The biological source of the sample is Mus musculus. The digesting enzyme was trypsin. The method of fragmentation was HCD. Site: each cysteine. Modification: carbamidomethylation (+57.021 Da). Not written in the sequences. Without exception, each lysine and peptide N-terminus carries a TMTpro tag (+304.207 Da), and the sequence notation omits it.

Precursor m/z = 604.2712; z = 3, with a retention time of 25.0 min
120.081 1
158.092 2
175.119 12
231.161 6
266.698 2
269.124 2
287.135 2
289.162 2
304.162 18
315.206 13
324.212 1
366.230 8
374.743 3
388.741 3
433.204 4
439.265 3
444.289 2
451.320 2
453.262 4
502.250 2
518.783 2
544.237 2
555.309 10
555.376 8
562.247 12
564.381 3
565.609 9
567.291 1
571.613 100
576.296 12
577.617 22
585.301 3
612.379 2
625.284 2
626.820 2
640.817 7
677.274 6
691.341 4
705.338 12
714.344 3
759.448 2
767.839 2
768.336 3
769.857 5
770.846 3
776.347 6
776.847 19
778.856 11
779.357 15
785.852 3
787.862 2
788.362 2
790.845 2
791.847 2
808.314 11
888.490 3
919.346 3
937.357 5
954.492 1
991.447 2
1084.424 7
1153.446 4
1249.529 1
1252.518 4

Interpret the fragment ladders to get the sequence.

The precursor is at m/z 604.2712, its charge is 3+, and its neutral mass is 1809.792 Da.

Reading from the C-terminal end, the y series starts at water plus a proton (19.018):
y1 175.119: +156.101 = R
y2 304.162: +129.043 = E
y3 433.204: +129.042 = E
y4 562.247: +129.043 = E
y5 677.274: +115.027 = D
y6 808.314: +131.040 = M
y7 937.357: +129.043 = E
y8 1084.424: +147.067 = F
Interval from the last y ion to the full peptide (MH+): 726.38 = a gap, left open

So far the sequence reads [726.38 Da]FEMDEEER, with masses in place of the unread parts.

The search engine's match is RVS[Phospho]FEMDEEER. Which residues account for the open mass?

726.38 Da is [TMTpro]-RVS[Phospho], whose residues add up to 726.375.
The whole peptide comes to 1809.793 Da, against 1809.792 measured.

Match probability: 0.99
Fragment ions:
F immonium 120.081
y1-NH3 158.092
y1 175.119
b1^2 231.161
y2-NH3 287.135
y2 304.162
b3-H3PO4^2 315.206
b4-H3PO4^2 388.741
y3 433.204
b5-H3PO4^2 453.262
b5^2 502.250
b6-H3PO4^2 518.783
y4-H2O 544.237
y4 562.247
precursor-H3PO4^3 571.613
b7-H3PO4^2 576.296
b7^2 625.284
b8-H3PO4^2 640.817
y5 677.274
b9-H3PO4^2 705.338
b10-H3PO4^2 769.857
y6 808.314
y7-H2O 919.346
y7 937.357
y8 1084.424
y9-H3PO4 1153.446
y10-H3PO4 1252.518